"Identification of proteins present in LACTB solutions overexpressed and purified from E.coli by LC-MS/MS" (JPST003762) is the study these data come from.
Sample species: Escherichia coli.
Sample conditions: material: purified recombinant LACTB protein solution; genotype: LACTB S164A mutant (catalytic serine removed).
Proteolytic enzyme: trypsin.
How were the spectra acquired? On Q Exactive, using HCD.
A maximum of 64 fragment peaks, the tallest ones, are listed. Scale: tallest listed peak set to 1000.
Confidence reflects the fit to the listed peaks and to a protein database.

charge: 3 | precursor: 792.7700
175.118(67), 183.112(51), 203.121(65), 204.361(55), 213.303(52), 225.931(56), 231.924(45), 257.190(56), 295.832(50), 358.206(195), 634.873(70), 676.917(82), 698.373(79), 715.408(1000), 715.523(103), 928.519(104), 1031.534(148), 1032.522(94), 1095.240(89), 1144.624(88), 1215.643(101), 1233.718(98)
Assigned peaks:
* 175.12 = y1
* 183.11 = b2-H2O
* 358.21 = y7++
* 698.37 = y7-NH3
* 715.41 = y7
* 928.52 = y9
* 1031.53 = y10
* 1144.62 = y11
* 1215.64 = y12
Suggested sequence: LSKELGYLGSLAICNVPGSSLVR (0.90)
Mods: none; Molecular formula: C105H178N28O32S; Calculated mass: 2375.2883 Da; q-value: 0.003; From protein: Glutamine--fructose-6-phosphate aminotransferase [isomerizing] (glmS, Q8XEG2); Protein positions: 362-384; Residues the ladder does not order: L1-L11, N15-V16, P17-V22